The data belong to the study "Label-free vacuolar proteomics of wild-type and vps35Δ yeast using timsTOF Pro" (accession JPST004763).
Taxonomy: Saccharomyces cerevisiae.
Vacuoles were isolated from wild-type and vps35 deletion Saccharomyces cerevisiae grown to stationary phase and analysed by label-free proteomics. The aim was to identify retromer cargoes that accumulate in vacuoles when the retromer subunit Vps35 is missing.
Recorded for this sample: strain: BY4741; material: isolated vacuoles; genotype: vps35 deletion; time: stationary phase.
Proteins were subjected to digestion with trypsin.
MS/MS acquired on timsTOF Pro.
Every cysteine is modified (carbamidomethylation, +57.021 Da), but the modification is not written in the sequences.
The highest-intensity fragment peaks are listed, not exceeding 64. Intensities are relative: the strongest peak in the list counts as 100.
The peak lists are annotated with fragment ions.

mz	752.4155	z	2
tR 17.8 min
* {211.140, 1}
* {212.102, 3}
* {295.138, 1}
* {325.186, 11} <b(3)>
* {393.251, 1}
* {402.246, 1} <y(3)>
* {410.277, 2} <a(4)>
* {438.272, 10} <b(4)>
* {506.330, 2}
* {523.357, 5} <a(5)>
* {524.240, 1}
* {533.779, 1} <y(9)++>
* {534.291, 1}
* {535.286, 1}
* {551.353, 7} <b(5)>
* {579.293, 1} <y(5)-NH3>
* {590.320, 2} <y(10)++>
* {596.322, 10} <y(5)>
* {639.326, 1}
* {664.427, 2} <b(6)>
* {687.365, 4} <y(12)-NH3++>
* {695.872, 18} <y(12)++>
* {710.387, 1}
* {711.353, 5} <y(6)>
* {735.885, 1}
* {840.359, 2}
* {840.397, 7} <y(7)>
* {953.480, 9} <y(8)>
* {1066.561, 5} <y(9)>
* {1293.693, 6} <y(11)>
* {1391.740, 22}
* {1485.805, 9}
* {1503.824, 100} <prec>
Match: IPNLLLEDGHLNR
Confidence in the match: 0.99
Runners-up: -
Elemental formula: C66H110N20O20
Matched intensity: 81%
Backbone bonds with an ion: 9 of 12
Source protein: Dephospho-CoA kinase CAB5 (CAB5, Q03941)
Taxon: Saccharomyces cerevisiae
Neutral mass: 1502.816 Da